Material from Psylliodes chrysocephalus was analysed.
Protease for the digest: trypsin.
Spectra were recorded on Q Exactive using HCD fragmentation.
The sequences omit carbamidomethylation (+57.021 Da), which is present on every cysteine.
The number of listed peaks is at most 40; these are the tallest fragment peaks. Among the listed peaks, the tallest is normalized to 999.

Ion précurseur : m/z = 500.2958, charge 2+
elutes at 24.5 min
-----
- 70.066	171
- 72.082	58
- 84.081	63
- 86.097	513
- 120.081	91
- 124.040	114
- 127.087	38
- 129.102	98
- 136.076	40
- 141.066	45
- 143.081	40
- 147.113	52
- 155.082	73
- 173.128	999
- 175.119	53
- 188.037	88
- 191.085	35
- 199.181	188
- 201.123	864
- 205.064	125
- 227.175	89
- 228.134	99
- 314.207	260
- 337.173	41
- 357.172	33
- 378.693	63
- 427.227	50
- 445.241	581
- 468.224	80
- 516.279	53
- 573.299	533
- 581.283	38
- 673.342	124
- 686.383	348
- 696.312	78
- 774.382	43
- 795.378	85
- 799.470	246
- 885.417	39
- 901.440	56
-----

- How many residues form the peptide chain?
  11 residues long.

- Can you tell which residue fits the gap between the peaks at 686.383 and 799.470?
  A residue mass of 113.084, that of leucine or isoleucine (L/I), matches the observed gap of 113.087.

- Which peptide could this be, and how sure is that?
  - TVILGAPGSGK (99%)

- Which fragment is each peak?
  y1 +K (147.113) | y5 (445.241) | y6 +A (516.279) | y7 +G (573.299) | y8 +L (686.383) | y9 +I (799.470) | b2 +TV (201.123) | b3 +I (314.207) | y1-H2O (129.102) | y5-H2O (427.227) | a2 (173.128) | internal PG-CO (127.087) | internal PG (155.082) | internal IL-CO (199.181) | internal IL (227.175) | imm P (70.066) | imm V (72.082) | imm K-NH3 (84.081) | imm L/I (86.097)

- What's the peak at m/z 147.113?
  The identity of the m/z 147.113 peak is y1: the last residue (K), charge 1+.

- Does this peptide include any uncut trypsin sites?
  No missed cleavages.